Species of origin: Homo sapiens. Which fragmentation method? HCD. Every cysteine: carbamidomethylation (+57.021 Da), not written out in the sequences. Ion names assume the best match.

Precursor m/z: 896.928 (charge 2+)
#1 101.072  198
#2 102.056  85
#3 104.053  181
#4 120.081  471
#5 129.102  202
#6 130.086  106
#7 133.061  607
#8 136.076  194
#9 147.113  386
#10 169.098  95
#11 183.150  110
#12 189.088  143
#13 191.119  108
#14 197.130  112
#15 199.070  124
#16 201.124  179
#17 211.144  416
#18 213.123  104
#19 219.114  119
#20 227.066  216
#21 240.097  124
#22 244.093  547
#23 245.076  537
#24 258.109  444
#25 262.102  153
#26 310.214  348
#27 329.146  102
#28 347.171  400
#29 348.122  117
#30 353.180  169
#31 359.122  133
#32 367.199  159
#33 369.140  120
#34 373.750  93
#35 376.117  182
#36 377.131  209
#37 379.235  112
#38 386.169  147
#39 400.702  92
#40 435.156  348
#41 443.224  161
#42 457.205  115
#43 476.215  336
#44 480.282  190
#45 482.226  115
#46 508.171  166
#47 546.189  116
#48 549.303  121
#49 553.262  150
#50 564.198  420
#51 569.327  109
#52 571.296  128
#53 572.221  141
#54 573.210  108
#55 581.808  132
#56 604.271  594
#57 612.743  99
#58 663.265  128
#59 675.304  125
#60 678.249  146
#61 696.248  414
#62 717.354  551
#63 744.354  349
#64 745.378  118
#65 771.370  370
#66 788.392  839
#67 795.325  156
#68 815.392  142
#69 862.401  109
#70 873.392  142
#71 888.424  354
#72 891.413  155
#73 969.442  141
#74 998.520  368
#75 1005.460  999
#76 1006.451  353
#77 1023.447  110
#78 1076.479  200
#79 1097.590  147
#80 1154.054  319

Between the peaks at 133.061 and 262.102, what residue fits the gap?
The gap amounts to 129.041; the matching residue is glutamate (E) at residue mass 129.043.

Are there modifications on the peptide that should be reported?
No, there is none to report.

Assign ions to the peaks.
133.06 (y1 +N) | 262.10 (y2 +E) | 377.13 (y3 +D) | 508.17 (y4 +M) | 696.25 (y6 +ST) | 795.33 (y7 +V) | 1005.46 (y9 +PL) | 1076.48 (y10 +A) | 219.11 (b2 +FA) | 347.17 (b3 +Q) | 476.22 (b4 +E) | 604.27 (b5 +Q) | 717.35 (b6 +I) | 788.39 (b7 +A) | 998.52 (b9 +PL) | 1097.59 (b10 +V) | 244.09 (y2-H2O) | 245.08 (y2-NH3) | 359.12 (y3-H2O) | 678.25 (y6-H2O) | 771.37 (b7-NH3) | 191.12 (a2) | 888.42 (prec-NH3²⁺) | 169.10 (internal-AP) | 183.15 (internal-PL-CO) | 189.09 (internal-ST) | 211.14 (internal-PL) | 240.10 (internal-QE-H2O) | 258.11 (internal-QE) | 310.21 (internal-PLV) | 329.15 (internal-AQE) | 348.12 (internal-TMD) | 376.12 (internal-MDE) | 386.17 (internal-QEQ) | 435.16 (internal-STMD) | 457.21 (internal-AQEQ) | 101.07 (immonium Q) | 102.06 (immonium E) | 104.05 (immonium M) | 120.08 (immonium F)

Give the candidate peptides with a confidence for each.
- FAQEQIAPLVSTMDEN (almost certain, 99%)